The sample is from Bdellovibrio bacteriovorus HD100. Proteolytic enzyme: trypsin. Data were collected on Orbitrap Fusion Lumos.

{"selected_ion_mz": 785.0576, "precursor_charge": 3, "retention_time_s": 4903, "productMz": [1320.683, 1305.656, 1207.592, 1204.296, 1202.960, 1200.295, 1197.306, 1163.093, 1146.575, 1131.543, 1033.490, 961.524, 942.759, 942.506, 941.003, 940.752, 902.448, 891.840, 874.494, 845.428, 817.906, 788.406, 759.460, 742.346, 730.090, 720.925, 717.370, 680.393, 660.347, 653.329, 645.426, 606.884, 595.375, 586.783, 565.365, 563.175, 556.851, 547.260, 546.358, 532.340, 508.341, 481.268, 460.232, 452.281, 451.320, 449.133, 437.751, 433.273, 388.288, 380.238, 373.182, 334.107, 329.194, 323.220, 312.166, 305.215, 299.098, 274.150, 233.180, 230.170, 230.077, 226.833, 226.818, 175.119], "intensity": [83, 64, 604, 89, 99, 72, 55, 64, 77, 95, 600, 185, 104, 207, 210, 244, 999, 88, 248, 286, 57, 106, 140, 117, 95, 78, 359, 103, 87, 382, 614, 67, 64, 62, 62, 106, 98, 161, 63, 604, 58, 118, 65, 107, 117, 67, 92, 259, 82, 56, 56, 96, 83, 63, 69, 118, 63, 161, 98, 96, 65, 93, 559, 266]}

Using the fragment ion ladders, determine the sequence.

Precursor m/z 785.0576 at 3+ works out to 2352.151 Da neutral mass.

y series, read from the C-terminus, starting from water plus a proton (19.018):
y1 175.119: +156.101 = R
y3 329.194: +154.075 = a gap that fits G + P (order open)
y4 460.232: +131.038 = M
y5 547.260: +87.028 = S
y6 660.347: +113.087 = L/I
y7 717.370: +57.023 = G
y8 788.406: +71.036 = A
y9 845.428: +57.022 = G
y10 902.448: +57.020 = G
y11 1033.490: +131.042 = M
y12 1146.575: +113.085 = L/I
Last y ion to MH+: 1206.58 = a stretch of undetermined residues

b ions: N-terminus first, starting mass one proton (1.007):
b1 433.273: +432.266 = Q with the terminal +304.21
b2 532.340: +99.067 = V
b3 645.426: +113.086 = L/I
b4 759.460: +114.034 = N
b5 874.494: +115.034 = D
b6 961.524: +87.030 = S
b8 1207.592: +246.068 = a gap that fits D + M (order open)
b9 1320.683: +113.091 = L/I

Together the steps give (+304.21)-QVLNDS{246.068}LMGGAGLSM{154.075}R, with each open stretch written as its mass. Leu and Ile weigh the same, so both are written L.

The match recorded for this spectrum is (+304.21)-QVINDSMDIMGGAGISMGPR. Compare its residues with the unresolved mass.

246.068 Da is MD, whose residues add up to 246.067.
154.075 Da is GP, whose residues add up to 154.074.
Peptide mass: 2352.156 Da (calculated).

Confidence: very high
Annotated peaks:
- 175.119: y1
- 329.194: y3
- 460.232: y4
- 547.260: y5
- 660.347: y6
- 717.370: y7
- 788.406: y8
- 845.428: y9
- 902.448: y10
- 1033.490: y11
- 1146.575: y12
- 433.273: b1
- 532.340: b2
- 645.426: b3
- 759.460: b4
- 874.494: b5
- 961.524: b6
- 1207.592: b8
- 1320.683: b9
- 312.166: y3-NH3
- 230.077: internal ND
- 334.107: internal DSM
- 449.133: internal DSMD
- 305.215: whole tag